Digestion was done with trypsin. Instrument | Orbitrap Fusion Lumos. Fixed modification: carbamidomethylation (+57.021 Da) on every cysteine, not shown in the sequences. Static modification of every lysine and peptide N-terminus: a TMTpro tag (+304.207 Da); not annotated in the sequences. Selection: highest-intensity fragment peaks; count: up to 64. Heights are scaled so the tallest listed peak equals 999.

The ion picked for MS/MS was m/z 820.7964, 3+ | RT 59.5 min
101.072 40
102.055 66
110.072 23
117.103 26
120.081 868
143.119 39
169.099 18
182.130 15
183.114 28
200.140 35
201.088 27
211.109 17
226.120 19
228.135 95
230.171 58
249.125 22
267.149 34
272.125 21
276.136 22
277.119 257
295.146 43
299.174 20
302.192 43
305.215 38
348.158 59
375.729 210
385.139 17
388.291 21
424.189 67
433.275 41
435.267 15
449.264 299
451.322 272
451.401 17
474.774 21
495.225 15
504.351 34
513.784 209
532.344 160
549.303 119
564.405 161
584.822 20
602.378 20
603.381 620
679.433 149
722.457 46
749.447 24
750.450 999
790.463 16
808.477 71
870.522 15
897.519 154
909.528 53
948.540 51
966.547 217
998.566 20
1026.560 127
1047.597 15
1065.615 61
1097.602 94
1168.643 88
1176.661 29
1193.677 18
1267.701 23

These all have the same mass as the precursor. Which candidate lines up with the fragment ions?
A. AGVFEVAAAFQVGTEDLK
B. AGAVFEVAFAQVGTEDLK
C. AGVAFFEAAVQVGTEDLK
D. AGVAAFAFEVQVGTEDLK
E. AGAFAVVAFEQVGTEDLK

(C)

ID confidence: high
Peak assignments:
750.45,b5
120.08,imm(F)
603.38,b4
451.32,y1
277.12,int FE
966.55,y6
564.41,y2
532.34,b3
897.52,b6
679.43,y3
1026.56,b7
228.14,int VQ
1097.60,b8
1168.64,b9
808.48,y4
424.19,int FFE
102.06,imm(E)
1065.62,y7
348.16,int FEA
909.53,y5
948.54,y6-H2O
722.46,a5
295.15,int FF
433.28,b2
101.07,imm(Q)
305.22,intact tag
200.14,int VQ-CO
504.35,a3
267.15,int FF-CO
201.09,int EA
1267.70,b10
249.13,int FE-CO
474.77,y6-H2O(2+)
272.13,int EAA
299.17,int AVQ
998.57,a7
1193.68,y8
790.46,y4-H2O
495.23,int AFFE
1047.60,y7-H2O